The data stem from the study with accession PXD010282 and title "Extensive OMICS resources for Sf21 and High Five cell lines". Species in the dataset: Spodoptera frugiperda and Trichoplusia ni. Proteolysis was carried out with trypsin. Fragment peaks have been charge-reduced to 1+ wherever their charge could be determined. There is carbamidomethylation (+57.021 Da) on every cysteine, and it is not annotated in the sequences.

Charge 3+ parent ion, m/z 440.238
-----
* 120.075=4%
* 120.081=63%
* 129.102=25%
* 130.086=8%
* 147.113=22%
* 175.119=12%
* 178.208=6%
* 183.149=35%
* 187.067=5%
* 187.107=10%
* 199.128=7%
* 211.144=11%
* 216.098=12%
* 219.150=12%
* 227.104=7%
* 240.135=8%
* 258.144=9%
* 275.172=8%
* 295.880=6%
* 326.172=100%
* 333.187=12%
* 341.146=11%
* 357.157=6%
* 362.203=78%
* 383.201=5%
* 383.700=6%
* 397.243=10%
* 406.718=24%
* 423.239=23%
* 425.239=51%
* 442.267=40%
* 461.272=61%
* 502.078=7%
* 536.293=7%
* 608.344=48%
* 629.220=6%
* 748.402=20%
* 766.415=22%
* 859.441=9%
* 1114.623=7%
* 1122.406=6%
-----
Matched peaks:
m/z 147.113: y1
m/z 275.172: y2
m/z 362.203: y3
m/z 461.272: y4
m/z 608.344: y5
m/z 766.415: y7
m/z 211.144: b2
m/z 326.172: b3
m/z 425.239: b4
m/z 129.102: y1-H2O
m/z 130.086: y1-NH3
m/z 258.144: y2-NH3
m/z 748.402: y7-H2O
m/z 183.149: a2
m/z 397.243: a4
m/z 187.107: int. VS
m/z 216.098: int. SQ
m/z 120.081: immonium F
Proposed peptide: PLDVQGTFVSQK [secure]
Mods: none | Chemical formula: C59H95N15O19 | Calculated monoisotopic mass: 1317.6929 Da | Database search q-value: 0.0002 | Protein match: Nucleoporin Nup43 (LOC113496447, A0A7E5VT44) | Species: Trichoplusia ni | Neutral mass: 1317.692 Da | Order not fixed by the main ion series: P1-L2, G6-T7